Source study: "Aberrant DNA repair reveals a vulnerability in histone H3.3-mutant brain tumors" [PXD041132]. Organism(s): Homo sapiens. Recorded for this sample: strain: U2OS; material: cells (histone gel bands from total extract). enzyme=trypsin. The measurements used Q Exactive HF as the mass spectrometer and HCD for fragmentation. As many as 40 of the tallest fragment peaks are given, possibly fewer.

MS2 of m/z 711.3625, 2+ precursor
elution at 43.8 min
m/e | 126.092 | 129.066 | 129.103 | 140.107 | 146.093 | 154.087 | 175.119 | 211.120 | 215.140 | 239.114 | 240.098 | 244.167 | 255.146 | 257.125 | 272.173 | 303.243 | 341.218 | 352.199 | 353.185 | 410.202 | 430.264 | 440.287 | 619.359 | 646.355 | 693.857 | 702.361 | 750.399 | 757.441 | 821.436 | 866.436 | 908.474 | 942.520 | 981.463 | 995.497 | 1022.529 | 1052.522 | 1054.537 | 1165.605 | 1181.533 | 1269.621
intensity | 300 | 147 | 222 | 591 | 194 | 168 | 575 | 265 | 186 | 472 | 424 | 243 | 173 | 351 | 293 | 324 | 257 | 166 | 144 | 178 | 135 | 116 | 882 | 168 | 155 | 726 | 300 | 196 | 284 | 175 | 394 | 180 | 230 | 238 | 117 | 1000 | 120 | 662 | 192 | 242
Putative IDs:
- QQIGSSAMPYK(prop)R, good, 90%
Elemental formula: C61H100N18O19S; Calculated monoisotopic mass: 1420.7133 Da; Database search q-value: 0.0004; Organism: Homo sapiens; Precursor neutral mass: 1420.710 Da; Residues whose order the peaks leave open: P9-K11
Interpreted peaks: y9 = 1052.522 | y4 = 619.359 | parent-H2O²⁺ = 702.361 | y10 = 1165.605 | y1 = 175.119 | b2-H2O = 239.114 | b2-NH3 = 240.098 | y7 = 908.474 | b2 = 257.125 | y5 = 750.399 | y6 = 821.436 | y8 = 995.497 | b4-NH3 = 410.202 | b3-H2O = 352.199 | b3-NH3 = 353.185